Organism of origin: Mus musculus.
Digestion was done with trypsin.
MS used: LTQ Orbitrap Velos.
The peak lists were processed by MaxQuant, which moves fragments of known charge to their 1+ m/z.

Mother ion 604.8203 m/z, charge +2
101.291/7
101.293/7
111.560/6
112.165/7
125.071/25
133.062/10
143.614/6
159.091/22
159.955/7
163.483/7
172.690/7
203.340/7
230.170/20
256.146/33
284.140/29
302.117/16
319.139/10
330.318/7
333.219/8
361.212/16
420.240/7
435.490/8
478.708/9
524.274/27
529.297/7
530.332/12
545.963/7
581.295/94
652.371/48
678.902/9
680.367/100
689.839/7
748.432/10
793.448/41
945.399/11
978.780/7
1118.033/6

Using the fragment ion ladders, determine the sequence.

The precursor is at m/z 604.8203, its charge is 2+, and its neutral mass is 1207.626 Da.

For the b series, read from the N-terminus and start from a proton (1.007):
b1 361.212: +360.205 = M with the terminal +229.16
b2 524.274: +163.062 = Y
b3 581.295: +57.021 = G
b4 680.367: +99.072 = V
b5 793.448: +113.081 = L/I
Subtracting water and the last b ion from MH+: 397.17 = a stretch of undetermined residues

Reading, N- to C-terminus: (+229.16)-MYGVL[397.17] (unresolved stretches are given as masses). L is written for L/I.

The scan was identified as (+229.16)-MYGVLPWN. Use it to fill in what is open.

PWN weighs 397.175, for the gap of 397.17.
Peptide mass: 1207.626 Da (calculated).

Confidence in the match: high
Fragment matches: b4 = 680.367 | b3 = 581.295 | a4 = 652.371 | b5 = 793.448 | internal-PW-CO = 256.146 | internal-PW = 284.140 | b2 = 524.274 | imm. W = 159.091 | cleaved tag = 230.170 | b1 = 361.212 | y2-NH3 = 302.117 | y2 = 319.139 | y1 = 133.062 | a1 = 333.219